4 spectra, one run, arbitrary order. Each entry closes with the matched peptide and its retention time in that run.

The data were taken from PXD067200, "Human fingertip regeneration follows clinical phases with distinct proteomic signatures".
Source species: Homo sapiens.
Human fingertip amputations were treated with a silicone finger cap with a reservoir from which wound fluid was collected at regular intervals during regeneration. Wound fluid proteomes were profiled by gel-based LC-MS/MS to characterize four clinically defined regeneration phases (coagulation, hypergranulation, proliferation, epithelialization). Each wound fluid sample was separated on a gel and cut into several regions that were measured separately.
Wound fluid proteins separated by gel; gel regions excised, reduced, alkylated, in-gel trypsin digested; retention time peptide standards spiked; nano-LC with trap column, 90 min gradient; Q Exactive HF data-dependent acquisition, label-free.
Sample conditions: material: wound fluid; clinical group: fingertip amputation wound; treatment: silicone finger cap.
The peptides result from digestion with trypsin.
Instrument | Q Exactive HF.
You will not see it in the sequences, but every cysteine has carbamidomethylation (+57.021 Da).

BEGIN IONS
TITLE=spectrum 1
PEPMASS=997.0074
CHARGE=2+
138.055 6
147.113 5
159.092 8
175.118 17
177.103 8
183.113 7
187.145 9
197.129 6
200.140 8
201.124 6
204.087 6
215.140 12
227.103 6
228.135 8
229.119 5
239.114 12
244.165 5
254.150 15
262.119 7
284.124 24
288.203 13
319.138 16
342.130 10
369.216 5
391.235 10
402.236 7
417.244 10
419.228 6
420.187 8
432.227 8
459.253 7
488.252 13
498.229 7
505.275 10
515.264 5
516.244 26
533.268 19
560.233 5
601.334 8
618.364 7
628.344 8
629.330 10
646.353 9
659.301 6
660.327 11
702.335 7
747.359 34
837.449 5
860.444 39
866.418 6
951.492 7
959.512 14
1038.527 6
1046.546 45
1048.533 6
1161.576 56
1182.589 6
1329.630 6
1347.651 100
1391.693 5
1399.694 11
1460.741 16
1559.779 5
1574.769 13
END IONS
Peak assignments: 175.118 is y1 +R, 288.203 is y2 +I, 417.244 is y3 +E, 660.327 is y5 +NE, 747.359 is y6 +S, 860.444 is y7 +L, 959.512 is y8 +V, 1046.546 is y9 +S, 1161.576 is y10 +D, 1347.651 is y11 +W, 1460.741 is y12 +I, 1574.769 is y13 +N, 215.140 is b2 +LT, 419.228 is b4 +GF, 533.268 is b5 +N, 646.353 is b6 +I, 1329.630 is y11-H2O, 197.129 is b2-H2O, 254.150 is b3-H2O, 515.264 is b5-H2O, 516.244 is b5-NH3, 628.344 is b6-H2O, 629.330 is b6-NH3, 187.145 is a2, 244.165 is a3, 391.235 is a4, 505.275 is a5, 618.364 is a6, 183.113 is internal-LS-H2O, 200.140 is internal-NI-CO, 201.124 is internal-LS, 228.135 is internal-NI, 262.119 is internal-FN, 319.138 is internal-GFN, 420.187 is internal-TGFN, 159.092 is immonium W
Call: LTGFNIWDSVLSNEEIR, probability 0.99
RT: 98.0 min

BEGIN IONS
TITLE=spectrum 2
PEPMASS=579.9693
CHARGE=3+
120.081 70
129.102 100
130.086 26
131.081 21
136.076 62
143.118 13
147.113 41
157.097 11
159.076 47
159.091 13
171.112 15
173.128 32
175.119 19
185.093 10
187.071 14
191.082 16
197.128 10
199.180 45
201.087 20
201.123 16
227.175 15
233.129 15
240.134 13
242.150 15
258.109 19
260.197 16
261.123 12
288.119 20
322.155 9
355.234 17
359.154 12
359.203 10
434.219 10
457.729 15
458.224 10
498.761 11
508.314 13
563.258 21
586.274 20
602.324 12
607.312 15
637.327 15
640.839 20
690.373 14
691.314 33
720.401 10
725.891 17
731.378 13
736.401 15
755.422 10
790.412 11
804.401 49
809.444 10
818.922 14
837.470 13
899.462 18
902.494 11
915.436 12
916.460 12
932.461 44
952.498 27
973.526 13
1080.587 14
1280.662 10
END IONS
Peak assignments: 147.113 is y1 +K, 260.197 is y2 +I, 508.314 is y4 +TF, 837.470 is y7 +SEI, 952.498 is y8 +D, 1080.587 is y9 +K, 1280.662 is y11 +AE, 640.839 is y11++, 690.373 is y12++ +V, 725.891 is y13++ +A, 790.412 is y14++ +E, 818.922 is y15++ +G, 159.076 is b2 +TG, 288.119 is b3 +E, 359.154 is b4 +A, 458.224 is b5 +V, 129.102 is y1-H2O, 130.086 is y1-NH3, 131.081 is a2, 242.150 is internal-AVA, 258.109 is internal-GEA, 120.081 is immonium F
Call: TGEAVAEKDSEITFIK, probability 0.99
RT: 58.6 min

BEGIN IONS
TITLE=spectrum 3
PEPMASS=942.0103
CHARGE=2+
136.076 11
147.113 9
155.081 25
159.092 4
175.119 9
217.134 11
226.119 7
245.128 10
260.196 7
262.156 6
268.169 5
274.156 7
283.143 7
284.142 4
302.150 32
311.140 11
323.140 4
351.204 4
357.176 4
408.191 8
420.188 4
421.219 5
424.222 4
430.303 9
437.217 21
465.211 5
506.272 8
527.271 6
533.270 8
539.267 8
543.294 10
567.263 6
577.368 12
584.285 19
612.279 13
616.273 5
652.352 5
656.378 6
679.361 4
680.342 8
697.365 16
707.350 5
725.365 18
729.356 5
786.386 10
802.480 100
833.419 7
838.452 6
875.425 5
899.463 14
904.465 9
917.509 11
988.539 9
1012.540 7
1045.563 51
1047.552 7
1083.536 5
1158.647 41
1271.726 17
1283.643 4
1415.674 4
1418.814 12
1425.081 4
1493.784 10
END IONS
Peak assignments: 147.113 is y1 +K, 260.196 is y2 +I, 430.303 is y4 +GL, 577.368 is y5 +F, 802.480 is y7 +PQ, 917.509 is y8 +D, 988.539 is y9 +A, 1045.563 is y10 +G, 1158.647 is y11 +L, 1271.726 is y12 +I, 1418.814 is y13 +F, 155.081 is b2 +GP, 302.150 is b3 +F, 465.211 is b4 +Y, 612.279 is b5 +F, 725.365 is b6 +I, 838.452 is b7 +L, 284.142 is b3-H2O, 707.350 is b6-H2O, 274.156 is a3, 437.217 is a4, 584.285 is a5, 697.365 is a6, 217.134 is internal-PF-CO, 226.119 is internal-PQ, 245.128 is internal-PF, 283.143 is internal-FY-CO, 311.140 is internal-FY, 357.176 is internal-LGAD, 408.191 is internal-PFY, 424.222 is internal-YFI, 543.294 is internal-PQFGL, 656.378 is internal-PQFGLI, 136.076 is immonium Y
Call: GPFYFILGADPQFGLIK, probability 0.99
RT: 104.6 min

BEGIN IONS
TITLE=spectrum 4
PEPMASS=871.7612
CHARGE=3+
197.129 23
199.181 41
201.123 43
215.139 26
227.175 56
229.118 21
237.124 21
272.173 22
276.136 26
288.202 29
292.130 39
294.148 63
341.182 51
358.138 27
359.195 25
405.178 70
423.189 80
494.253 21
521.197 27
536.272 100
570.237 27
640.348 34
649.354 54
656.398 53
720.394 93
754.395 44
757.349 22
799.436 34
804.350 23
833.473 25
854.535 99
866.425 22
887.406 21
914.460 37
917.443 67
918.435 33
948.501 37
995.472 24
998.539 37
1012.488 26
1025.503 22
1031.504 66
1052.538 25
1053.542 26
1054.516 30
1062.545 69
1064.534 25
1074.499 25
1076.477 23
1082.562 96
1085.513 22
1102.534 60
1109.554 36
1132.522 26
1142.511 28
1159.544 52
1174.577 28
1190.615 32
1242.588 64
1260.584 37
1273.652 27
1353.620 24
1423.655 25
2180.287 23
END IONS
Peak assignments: 294.148 is y2 +M(+15.99)K, 423.189 is y3 +E, 536.272 is y4 +I, 649.354 is y5 +L, 720.394 is y6 +A, 833.473 is y7 +I, 948.501 is y8 +D, 1062.545 is y9 +N, 1190.615 is y10 +Q, 227.175 is b2 +II, 640.348 is b5 +FHE, 754.395 is b6 +N, 917.443 is b7 +Y, 1031.504 is b8 +N, 1102.534 is b9 +A, 1159.544 is b10 +G, 1260.584 is b11 +T, 1423.655 is b12 +Y, 276.136 is y2-H2O, 405.178 is y3-H2O, 656.398 is y6-CH4SO, 1085.513 is b9-NH3, 1142.511 is b10-NH3, 1242.588 is b11-H2O, 199.181 is a2, 201.123 is internal-DI-CO, 229.118 is internal-DI, 292.130 is internal-YQ, 521.197 is internal-ENYN
Call: IIFHENYNAGTYQNDIALIEM(+15.99)K, probability 0.99
RT: 76.7 min